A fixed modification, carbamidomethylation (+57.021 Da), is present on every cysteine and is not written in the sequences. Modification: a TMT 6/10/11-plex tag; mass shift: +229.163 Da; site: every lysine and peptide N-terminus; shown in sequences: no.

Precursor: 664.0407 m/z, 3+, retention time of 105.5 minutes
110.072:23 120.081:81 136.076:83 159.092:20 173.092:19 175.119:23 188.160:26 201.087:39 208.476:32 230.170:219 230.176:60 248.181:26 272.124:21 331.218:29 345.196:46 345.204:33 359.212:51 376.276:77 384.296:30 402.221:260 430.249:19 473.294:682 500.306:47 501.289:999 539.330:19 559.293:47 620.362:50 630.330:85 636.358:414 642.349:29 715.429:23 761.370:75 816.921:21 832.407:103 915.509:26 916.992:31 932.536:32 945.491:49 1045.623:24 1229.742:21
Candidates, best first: {"EAEAMALLAEAERK": "99%"}
Precursor mass error: +1.6 ppm
Bond coverage: 9 of 13
Observed mass: 1989.100 Da
Residues the ladder does not order: A9-R13
Ions assigned:
- 230.170: tag ion
- 359.212: b1
- 376.276: y1
- 430.249: b2
- 559.293: b3
- 630.330: b4
- 715.429: y4-NH3
- 761.370: b5
- 832.407: b6
- 915.509: y6-NH3
- 932.536: y6
- 945.491: b7
- 1045.623: y7
- 1229.742: y9

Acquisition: The sample material stems from Homo sapiens. Human cells were infected with SARS-CoV-2 and their proteome and translatome were profiled at 2, 6, 10 and 24 hours after infection. Samples were multiplexed with TMT labelling, with a bridge channel of control sample, and the pooled multiplex was fractionated by high-pH reversed-phase chromatography. Conditions of this sample: run type: fraction series; material: cells; fraction: 4. The digesting enzyme was trypsin. Tandem mass spectra were obtained on Q Exactive HF by means of HCD fragmentation.